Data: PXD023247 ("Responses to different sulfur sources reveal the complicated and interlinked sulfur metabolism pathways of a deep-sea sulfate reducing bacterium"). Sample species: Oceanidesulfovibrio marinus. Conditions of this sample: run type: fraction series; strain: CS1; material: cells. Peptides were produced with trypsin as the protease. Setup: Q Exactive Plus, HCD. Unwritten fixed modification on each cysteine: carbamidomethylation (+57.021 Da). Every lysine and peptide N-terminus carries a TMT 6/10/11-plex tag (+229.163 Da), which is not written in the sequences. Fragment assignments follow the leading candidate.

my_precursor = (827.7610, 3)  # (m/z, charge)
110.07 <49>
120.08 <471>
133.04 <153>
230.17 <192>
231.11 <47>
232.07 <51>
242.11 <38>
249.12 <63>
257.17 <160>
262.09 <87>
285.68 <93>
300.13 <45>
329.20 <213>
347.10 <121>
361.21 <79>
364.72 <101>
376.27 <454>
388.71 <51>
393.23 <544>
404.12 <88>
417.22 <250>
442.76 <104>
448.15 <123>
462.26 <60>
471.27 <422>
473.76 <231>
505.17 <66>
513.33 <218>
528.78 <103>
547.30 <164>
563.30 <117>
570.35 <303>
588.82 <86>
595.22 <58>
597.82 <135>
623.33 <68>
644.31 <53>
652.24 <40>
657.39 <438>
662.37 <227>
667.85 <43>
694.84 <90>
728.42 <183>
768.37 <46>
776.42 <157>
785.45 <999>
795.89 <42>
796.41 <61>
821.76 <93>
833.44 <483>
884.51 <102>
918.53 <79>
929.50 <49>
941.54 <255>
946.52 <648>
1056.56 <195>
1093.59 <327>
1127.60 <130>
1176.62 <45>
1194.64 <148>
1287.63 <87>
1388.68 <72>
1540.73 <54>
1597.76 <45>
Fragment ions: 376.27 y1 +K, 513.33 y2 +H, 257.17 y2 2+, 570.35 y3 +G, 285.68 y3 2+, 657.39 y4 +S, 329.20 y4 2+, 728.42 y5 +A, 364.72 y5 2+, 785.45 y6 +G, 393.23 y6 2+, 884.51 y7 +V, 442.76 y7 2+, 941.54 y8 +G, 471.27 y8 2+, 1056.56 y9 +D, 528.78 y9 2+, 1127.60 y10 +A, 1287.63 y11 +C, 644.31 y11 2+, 1388.68 y12 +T, 694.84 y12 2+, 768.37 y13 2+ +F, 361.21 b1 +M, 462.26 b2 +T, 563.30 b3 +T, 662.37 b4 +V, 776.42 b5 +N, 833.44 b6 +G, 946.52 b7 +L, 1093.59 b8 +F, 1194.64 b9 +T, 1540.73 b12 +CAD, 1597.76 b13 +G, 929.50 b7-NH3, 1176.62 b9-H2O, 918.53 a7, 821.76 prec-H2O 3+, 231.11 int FT-H2O, 232.07 int CA, 249.12 int FT, 262.09 int TC, 347.10 int CAD, 404.12 int CADG, 448.15 int TCAD, 110.07 immonium H, 120.08 immonium F, 133.04 immonium C(cam), 230.17 tag ion
Proposed peptide: MTTVNGLFTCADGVGASGHK
P(correct): 0.99
PTMs: only the fixed ones
Chemical formula: C100[13C]8H175N27[15N]2O33S2
Calculated monoisotopic mass: 2480.2558 Da
Precursor mass error: +2.2 ppm
Backbone bonds with an ion: 19 of 19
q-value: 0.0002
Source protein: Adenylyl-sulfate reductase subunit alpha (DQK91_00230, A0A6P1ZPA3)
Residues: 451-470
Taxon: Oceanidesulfovibrio marinus